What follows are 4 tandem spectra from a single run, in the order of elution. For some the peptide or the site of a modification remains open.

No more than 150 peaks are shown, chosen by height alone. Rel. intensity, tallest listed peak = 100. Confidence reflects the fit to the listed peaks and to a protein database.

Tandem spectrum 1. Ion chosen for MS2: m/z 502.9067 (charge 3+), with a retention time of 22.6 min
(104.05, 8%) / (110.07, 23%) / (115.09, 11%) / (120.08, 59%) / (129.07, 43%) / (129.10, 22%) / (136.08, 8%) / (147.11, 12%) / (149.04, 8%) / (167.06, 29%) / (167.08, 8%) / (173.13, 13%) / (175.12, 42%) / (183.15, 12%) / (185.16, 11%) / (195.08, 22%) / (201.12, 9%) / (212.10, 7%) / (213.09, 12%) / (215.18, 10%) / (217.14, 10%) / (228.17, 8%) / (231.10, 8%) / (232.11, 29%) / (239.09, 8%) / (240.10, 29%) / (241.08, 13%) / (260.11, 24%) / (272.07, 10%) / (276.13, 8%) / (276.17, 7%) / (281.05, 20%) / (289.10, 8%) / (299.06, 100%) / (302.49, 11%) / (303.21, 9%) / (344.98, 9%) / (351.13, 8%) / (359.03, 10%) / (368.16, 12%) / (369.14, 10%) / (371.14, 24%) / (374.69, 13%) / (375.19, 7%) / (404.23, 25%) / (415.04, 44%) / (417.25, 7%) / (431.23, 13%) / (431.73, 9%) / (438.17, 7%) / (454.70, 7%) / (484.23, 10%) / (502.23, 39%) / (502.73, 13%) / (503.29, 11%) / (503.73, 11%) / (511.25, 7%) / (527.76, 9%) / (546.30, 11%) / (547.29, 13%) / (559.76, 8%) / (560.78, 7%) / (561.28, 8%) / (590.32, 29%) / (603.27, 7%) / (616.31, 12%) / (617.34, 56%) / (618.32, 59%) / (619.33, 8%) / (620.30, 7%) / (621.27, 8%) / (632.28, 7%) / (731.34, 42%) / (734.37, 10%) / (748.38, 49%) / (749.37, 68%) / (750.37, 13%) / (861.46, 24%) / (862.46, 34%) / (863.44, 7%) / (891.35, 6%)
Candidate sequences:
#1 EQQC(+57.02)VIMAEN(+0.98)RK: 0.80
#2 EQQ(+0.98)C(+57.02)VIMAENRK: 0.05
#3 something else: 0.15
Explained peaks (top candidate): 147.11 is y1 +K | 303.21 is y2 +R | 547.29 is y4 +EN(+0.98) | 618.32 is y5 +A | 749.37 is y6 +M | 375.19 is y6^2+ | 862.46 is y7 +I | 431.73 is y7^2+ | 561.28 is y9^2+ +C(+57.02)V | 129.10 is y1-H2O | 731.34 is y6-H2O | 616.31 is y10-H2O^2+ | 240.10 is b2-H2O | 241.08 is b2-NH3 | 368.16 is b3-H2O | 369.14 is b3-NH3 | 104.05 is Imm-M | 619.33 is y5 isotope | 750.37 is y6 isotope

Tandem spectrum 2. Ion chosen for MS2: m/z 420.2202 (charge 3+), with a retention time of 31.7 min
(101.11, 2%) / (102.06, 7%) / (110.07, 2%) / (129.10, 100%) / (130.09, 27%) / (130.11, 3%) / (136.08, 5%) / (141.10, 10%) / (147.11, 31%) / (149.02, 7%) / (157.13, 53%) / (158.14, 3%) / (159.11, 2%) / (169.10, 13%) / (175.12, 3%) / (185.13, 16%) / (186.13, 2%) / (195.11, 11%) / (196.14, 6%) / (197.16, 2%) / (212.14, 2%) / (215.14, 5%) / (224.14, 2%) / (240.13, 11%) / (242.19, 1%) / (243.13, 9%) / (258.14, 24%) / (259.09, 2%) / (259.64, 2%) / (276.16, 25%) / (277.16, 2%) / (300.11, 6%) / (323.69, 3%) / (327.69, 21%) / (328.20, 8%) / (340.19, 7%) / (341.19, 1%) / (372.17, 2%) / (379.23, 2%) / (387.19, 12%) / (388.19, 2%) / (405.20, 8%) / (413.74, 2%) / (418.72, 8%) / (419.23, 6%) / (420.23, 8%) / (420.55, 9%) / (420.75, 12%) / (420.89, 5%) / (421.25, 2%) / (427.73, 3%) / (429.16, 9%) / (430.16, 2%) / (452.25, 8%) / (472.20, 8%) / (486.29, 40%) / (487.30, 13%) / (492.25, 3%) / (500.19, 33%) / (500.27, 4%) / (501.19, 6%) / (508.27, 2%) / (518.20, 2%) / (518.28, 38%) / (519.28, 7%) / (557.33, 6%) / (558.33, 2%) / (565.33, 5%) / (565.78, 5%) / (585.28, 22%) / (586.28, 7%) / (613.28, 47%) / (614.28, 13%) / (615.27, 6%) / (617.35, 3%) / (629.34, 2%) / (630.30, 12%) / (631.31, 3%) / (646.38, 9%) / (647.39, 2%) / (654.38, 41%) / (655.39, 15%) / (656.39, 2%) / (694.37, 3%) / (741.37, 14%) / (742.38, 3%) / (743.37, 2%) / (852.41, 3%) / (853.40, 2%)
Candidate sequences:
#1 C(+39.99)REALKLEEK: 0.90
Mods: cyclised carbamidomethylation on C1; Matched intensity: 53%; Bond coverage: 9 of 9; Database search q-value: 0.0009
Explained peaks: 147.11 is y1 +K | 276.16 is y2 +E | 405.20 is y3 +E | 518.28 is y4 +L | 259.64 is y4^2+ | 646.38 is y5 +K | 323.69 is y5^2+ | 558.33 is y9^2+ | 300.11 is b2 +C(+39.99)R | 429.16 is b3 +E | 500.19 is b4 +A | 613.28 is b5 +L | 741.37 is b6 +K | 427.73 is b7^2+ +L | 492.25 is b8^2+ +E | 129.10 is y1-H2O | 130.09 is y1-NH3 | 258.14 is y2-H2O | 387.19 is y3-H2O | 500.27 is y4-H2O | 629.34 is y5-NH3 | 472.20 is a4 | 585.28 is a5 | 101.11 is Imm-K | 102.06 is Imm-E | 130.11 is y1-H2O isotope | 277.16 is y2 isotope | 388.19 is y3-H2O isotope | 430.16 is b3 isotope | 501.19 is b4 isotope | 519.28 is y4 isotope | 586.28 is a5 isotope | 614.28 is b5 isotope | 647.39 is y5 isotope | 742.38 is b6 isotope

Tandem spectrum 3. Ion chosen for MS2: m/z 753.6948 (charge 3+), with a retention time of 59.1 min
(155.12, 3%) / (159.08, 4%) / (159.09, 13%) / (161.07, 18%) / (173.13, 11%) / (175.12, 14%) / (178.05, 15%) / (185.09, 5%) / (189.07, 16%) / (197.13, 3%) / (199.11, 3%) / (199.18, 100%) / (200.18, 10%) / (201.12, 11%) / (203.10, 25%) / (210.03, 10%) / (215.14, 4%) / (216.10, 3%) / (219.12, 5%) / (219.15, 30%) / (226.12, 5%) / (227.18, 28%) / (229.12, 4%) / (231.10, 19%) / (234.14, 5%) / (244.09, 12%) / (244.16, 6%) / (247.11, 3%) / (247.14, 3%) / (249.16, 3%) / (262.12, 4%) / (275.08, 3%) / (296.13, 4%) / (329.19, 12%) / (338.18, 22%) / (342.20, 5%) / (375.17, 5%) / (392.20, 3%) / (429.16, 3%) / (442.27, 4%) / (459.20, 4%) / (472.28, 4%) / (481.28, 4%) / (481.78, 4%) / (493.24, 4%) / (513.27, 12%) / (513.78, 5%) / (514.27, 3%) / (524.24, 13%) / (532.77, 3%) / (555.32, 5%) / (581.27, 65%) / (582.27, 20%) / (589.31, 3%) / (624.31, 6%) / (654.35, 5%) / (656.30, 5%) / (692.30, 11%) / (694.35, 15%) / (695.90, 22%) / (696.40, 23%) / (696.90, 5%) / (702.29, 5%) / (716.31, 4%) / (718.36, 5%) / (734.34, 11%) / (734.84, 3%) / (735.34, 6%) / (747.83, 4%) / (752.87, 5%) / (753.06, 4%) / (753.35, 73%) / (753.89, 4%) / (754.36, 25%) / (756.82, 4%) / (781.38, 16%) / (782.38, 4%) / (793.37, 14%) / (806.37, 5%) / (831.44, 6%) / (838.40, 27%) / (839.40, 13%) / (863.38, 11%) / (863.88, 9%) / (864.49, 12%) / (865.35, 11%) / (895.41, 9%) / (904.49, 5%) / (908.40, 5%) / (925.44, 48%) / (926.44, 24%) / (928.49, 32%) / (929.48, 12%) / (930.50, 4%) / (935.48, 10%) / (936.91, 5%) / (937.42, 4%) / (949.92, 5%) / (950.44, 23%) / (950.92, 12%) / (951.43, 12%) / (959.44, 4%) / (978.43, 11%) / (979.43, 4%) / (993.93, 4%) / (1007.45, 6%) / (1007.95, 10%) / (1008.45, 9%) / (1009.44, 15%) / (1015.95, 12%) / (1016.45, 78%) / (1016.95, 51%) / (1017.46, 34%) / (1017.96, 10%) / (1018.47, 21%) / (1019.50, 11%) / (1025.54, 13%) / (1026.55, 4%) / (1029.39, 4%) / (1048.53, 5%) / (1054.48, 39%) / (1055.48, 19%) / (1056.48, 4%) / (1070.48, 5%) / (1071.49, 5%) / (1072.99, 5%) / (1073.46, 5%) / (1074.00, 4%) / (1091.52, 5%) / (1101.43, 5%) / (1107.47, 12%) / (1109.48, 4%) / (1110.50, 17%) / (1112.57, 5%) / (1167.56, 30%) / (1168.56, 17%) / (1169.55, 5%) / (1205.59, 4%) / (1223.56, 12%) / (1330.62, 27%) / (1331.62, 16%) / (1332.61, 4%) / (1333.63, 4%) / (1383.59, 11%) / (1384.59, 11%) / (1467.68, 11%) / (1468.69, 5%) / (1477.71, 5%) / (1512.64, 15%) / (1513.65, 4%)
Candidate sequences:
#1 LIDQYGTHYLQ(+0.98)SGSLGGEYR picked at isotope +1: 0.90
Mods: deamidation on Q11; Matched intensity: 50%; Bond coverage: 15 of 19
Explained peaks: 175.12 is y1 +R | 338.18 is y2 +Y | 524.24 is y4 +GE | 581.27 is y5 +G | 694.35 is y6 +L | 781.38 is y7 +S | 838.40 is y8 +G | 925.44 is y9 +S | 1054.48 is y10 +Q(+0.98) | 1167.56 is y11 +L | 1330.62 is y12 +Y | 1467.68 is y13 +H | 734.34 is y13^2+ | 1016.45 is y18^2+ | 1072.99 is y19^2+ +I | 227.18 is b2 +LI | 342.20 is b3 +D | 1091.52 is b9 | 1333.63 is b11 +LQ(+0.98) | 1477.71 is b13 +SG | 908.40 is y9-NH3 | 949.92 is y17-H2O^2+ | 950.44 is y17-NH3^2+ | 1007.45 is y18-H2O^2+ | 1007.95 is y18-NH3^2+ | 199.18 is a2 | 159.08 is internal-GT | 173.13 is internal-SL-CO | 201.12 is internal-SL | 216.10 is internal-DQ-CO | 229.12 is internal-ID | 244.09 is internal-DQ | 296.13 is internal-GTH | 459.20 is internal-YGTH | 200.18 is a2 isotope | 582.27 is y5 isotope | 734.84 is y13^2+ isotope | 735.34 is y13^2+ 2nd isotope | 782.38 is y7 isotope | 839.40 is y8 isotope | 926.44 is y9 isotope | 1008.45 is y18-NH3^2+ isotope | 1016.95 is y18^2+ isotope | 1017.46 is y18^2+ 2nd isotope | 1017.96 is y18^2+ 3rd isotope | 1055.48 is y10 isotope | 1056.48 is y10 2nd isotope | 1168.56 is y11 isotope | 1331.62 is y12 isotope | 1468.69 is y13 isotope

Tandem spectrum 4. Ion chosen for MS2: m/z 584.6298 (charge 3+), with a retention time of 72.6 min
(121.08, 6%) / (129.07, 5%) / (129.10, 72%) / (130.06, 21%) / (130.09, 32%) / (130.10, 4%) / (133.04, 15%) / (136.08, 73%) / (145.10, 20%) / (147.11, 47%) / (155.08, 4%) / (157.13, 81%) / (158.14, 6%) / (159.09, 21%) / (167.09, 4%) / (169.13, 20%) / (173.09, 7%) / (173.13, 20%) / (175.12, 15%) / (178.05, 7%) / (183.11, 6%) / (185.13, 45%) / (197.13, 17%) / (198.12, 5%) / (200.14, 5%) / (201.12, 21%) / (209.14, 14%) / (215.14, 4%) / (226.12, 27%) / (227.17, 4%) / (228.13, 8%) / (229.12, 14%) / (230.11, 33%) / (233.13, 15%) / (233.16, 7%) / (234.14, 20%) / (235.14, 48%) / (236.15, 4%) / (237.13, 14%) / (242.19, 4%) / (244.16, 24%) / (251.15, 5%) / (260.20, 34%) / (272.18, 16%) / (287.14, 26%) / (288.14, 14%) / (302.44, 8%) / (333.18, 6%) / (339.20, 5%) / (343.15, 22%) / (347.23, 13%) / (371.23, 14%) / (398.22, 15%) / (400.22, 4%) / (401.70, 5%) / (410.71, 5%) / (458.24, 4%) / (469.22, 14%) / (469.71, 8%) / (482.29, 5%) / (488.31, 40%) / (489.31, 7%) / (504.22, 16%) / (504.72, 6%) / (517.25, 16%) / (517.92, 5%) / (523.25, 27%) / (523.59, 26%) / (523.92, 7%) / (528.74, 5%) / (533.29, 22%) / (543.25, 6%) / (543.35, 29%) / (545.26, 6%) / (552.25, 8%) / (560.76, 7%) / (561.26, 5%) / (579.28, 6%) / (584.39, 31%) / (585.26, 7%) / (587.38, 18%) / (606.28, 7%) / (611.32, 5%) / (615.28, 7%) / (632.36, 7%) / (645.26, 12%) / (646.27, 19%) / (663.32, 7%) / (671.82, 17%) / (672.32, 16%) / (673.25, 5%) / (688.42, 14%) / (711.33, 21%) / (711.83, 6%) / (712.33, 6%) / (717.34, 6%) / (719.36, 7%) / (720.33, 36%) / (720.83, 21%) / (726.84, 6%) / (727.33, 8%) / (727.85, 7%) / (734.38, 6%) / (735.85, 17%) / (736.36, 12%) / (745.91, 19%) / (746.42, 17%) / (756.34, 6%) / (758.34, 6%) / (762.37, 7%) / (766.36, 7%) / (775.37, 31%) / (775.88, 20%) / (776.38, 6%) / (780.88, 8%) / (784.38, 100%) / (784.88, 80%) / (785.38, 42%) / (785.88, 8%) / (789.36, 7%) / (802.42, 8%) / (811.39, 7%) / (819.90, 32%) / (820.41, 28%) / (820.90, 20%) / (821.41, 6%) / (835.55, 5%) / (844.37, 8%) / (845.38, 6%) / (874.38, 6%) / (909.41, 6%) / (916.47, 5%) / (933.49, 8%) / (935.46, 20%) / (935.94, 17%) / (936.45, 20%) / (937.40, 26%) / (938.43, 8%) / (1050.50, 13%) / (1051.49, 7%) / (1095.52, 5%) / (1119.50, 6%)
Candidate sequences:
#1 IAPQLSTEELVSLGEK with a calcium ion in place of two protons (+37.947 Da) (unlocalised): 0.90
Explained peaks: 147.11 is y1 +K | 333.18 is y3 +GE | 167.09 is y3^2+ | 533.29 is y5 +SL | 632.36 is y6 +V | 615.28 is y11^2+ | 671.82 is y12^2+ +L | 735.85 is y13^2+ +Q | 784.38 is y14^2+ +P | 523.25 is y14^3+ | 819.90 is y15^2+ +A | 185.13 is b2 +IA | 129.10 is y1-H2O | 130.09 is y1-NH3 | 606.28 is y11-H2O^2+ | 663.32 is y12-NH3^2+ | 726.84 is y13-H2O^2+ | 727.33 is y13-NH3^2+ | 775.37 is y14-H2O^2+ | 811.39 is y15-NH3^2+ | 157.13 is a2 | 339.20 is internal-PQL | 130.10 is y1-H2O isotope | 158.14 is a2 isotope | 523.59 is y14^3+ isotope | 523.92 is y14^3+ 2nd isotope | 672.32 is y12^2+ isotope | 775.88 is y14-H2O^2+ isotope | 776.38 is y14-H2O^2+ 2nd isotope | 784.88 is y14^2+ isotope | 785.38 is y14^2+ 2nd isotope | 820.41 is y15^2+ isotope

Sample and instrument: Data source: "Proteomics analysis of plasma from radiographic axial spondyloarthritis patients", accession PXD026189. The specimen is from Homo sapiens. Recorded for this sample: material: depleted plasma; time: baseline; treatment: none (pre-treatment); clinical group: axial spondyloarthritis, non-responder. The peptides come from proteins digested with trypsin. Instrument used: Q Exactive HF.